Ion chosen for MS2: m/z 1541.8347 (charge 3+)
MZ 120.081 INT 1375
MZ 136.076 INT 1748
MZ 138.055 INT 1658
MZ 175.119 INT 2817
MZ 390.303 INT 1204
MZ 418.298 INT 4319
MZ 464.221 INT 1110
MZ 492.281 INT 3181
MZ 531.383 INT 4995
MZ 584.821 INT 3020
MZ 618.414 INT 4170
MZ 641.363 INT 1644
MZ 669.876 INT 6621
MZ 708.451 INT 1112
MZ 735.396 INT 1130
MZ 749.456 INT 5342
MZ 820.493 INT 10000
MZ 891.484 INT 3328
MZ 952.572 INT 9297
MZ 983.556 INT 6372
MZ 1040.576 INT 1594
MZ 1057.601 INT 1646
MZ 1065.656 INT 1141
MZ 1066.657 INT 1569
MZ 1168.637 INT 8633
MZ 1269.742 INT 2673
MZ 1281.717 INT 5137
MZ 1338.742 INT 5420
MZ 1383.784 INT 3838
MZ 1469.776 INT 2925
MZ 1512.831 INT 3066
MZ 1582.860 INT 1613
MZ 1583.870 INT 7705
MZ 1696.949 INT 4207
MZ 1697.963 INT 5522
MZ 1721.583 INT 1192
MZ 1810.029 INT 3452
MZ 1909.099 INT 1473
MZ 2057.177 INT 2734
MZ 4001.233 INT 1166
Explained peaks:
ion	m/z
Imm-F	120.081
Imm-Y	136.076
y1	175.119
a1	390.303
b1	418.298
b2	531.383
b3	618.414
y6	708.451
b4	749.456
b5	820.493
y8	952.572
b6	983.556
b7	1040.576
y9	1065.656
y9 isotope	1066.657
b8	1168.637
y11	1269.742
b9	1281.717
b10	1338.742
y12	1383.784
b11	1469.776
y13	1512.831
b12	1582.860
y14	1583.870
y15	1696.949
y15 isotope	1697.963
y16	1810.029
y17	1909.099
Proposed peptide: (+304.21)-LISMAYGQIGMIQALGGFFTYFVILAENGFLPFHLLGIR with an M+1 precursor
Match probability: 98%
Chemical formula: C216[13C]7H338N48[15N]2O52S2 | Share of listed intensity explained: 80% | Bond coverage: 23 of 38 | Observed mass: 4622.482 Da (M+1 peak) | Order taken from the database: Q13-F22, G29-F30, P32-F33, H34-I38

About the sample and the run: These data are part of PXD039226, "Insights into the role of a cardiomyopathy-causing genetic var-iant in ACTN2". The sample under study is from Mus musculus. E15.5 ventricular samples prepared and TMTpro 16-plex labelled with the EasyPep mini MS sample prep kit; LC-MS/MS on a Q Exactive HF; Proteome Discoverer 2.2 search against UniProt at 5% FDR. Recorded for this sample: strain: C57BL/6J; material: embryonic heart ventricle; time: embryonic day 15.5; multiplexed genotypes: wild type and homozygous Actn2 p.Met228Thr (6 each). Protease: trypsin. Source instrument: Q Exactive HF.